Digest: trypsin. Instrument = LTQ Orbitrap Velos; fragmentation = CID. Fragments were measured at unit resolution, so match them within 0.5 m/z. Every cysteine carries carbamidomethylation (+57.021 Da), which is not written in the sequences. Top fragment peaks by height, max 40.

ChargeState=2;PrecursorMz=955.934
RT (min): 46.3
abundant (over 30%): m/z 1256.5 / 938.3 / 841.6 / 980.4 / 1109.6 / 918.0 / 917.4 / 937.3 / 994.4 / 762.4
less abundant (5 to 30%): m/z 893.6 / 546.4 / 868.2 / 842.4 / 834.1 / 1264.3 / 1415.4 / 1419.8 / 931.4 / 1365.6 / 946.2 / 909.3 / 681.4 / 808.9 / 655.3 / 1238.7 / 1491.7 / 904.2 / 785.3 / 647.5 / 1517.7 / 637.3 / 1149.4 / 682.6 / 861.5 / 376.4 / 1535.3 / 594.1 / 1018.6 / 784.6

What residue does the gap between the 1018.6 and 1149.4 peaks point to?
With a residue mass of 131.0, methionine (M) matches the gap of 130.8.

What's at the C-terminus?
Arginine (R)

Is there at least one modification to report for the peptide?
No, nothing to report.

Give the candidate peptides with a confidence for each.
- IYNTYFDTMDTGLNSR (very strong, 99%)

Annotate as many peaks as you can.
376.4 = y3; 546.4 = y5; 637.3 = b5-H2O; 647.5 = y6; 655.3 = b5; 762.4 = y7; 784.6 = b6-H2O; 785.3 = b6-NH3; 808.9 = y14-H2O²⁺; 893.6 = y8; 917.4 = b7; 994.4 = y9; 1018.6 = b8; 1109.6 = y10; 1149.4 = b9; 1256.5 = y11; 1264.3 = b10; 1365.6 = b11; 1419.8 = y12; 1517.7 = b13-H2O

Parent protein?
pectate lyase (BN1708_010179, A0A0G4KP39), residues 260 to 275; it is shared, with other genes numbering 4.